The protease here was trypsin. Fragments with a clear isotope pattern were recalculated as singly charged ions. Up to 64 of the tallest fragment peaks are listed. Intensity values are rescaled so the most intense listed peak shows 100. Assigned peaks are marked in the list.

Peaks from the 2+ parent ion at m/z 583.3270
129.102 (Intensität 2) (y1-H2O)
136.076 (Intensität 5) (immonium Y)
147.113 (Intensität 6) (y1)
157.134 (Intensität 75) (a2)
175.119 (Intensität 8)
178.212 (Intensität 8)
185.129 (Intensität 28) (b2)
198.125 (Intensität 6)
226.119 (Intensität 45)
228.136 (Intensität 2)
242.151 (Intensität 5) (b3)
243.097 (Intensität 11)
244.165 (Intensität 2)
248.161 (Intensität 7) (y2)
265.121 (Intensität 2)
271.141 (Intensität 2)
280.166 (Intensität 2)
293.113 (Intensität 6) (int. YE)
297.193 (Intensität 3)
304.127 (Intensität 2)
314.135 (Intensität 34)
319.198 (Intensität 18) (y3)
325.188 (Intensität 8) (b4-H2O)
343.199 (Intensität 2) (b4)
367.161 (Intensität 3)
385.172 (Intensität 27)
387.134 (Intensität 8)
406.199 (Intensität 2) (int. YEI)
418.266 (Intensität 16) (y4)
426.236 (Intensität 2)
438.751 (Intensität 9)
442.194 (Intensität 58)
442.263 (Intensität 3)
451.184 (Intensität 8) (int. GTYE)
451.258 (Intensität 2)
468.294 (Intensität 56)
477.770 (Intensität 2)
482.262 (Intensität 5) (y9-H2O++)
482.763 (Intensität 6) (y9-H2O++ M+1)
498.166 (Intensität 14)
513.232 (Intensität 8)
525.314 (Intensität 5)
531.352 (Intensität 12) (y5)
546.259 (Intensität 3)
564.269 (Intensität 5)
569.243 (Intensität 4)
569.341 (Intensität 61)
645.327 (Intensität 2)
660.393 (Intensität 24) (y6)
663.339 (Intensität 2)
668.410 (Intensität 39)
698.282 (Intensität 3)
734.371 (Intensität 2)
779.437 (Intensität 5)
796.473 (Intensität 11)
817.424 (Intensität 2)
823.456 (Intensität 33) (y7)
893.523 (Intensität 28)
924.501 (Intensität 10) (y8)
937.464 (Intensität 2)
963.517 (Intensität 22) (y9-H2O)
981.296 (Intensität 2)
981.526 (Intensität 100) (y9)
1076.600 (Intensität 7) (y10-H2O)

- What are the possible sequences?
  ALGTYEIVATK (prob. 99%)